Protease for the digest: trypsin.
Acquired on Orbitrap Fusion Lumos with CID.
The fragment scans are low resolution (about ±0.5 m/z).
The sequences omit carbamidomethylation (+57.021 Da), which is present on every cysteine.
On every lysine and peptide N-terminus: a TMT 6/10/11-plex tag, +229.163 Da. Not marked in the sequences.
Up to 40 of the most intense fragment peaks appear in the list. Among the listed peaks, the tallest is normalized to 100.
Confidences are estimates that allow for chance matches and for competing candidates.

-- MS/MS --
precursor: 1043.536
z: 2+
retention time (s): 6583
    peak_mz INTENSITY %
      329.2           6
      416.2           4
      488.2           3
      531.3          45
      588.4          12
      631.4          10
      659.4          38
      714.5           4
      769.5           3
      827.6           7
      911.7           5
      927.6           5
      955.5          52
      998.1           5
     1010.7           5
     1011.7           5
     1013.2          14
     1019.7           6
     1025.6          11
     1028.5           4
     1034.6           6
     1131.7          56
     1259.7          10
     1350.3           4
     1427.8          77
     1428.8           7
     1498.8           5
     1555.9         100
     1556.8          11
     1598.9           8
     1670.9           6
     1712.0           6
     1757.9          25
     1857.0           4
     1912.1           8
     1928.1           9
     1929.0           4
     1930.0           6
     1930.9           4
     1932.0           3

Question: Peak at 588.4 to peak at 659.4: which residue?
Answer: The distance between the peaks is 71.0, which fits the residue mass of alanine (A), 71.0.

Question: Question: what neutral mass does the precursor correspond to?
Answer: By the relation M = (m/z − 1.00728) × 2, M is 2085.057 Da.

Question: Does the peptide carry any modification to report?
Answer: No, nothing to report.

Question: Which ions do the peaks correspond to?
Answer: y14 1555.9; y12 1427.8; y9 1131.7; b8 955.5; b3 531.3; b5 659.4; y16 1757.9; b4 588.4; y14 13C 1556.8; y10 1259.7; a5 631.4; b13 1598.9; b16 1912.1; b7 827.6; y12 13C 1428.8; b14 1712.0; b1 329.2; y15 1670.9; y13 1498.8; a8 927.6; y6 714.5; b2 416.2; y14-H2O 2+ 769.5

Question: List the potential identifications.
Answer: VSDGAPAQPCCLLIAER, firm, 99%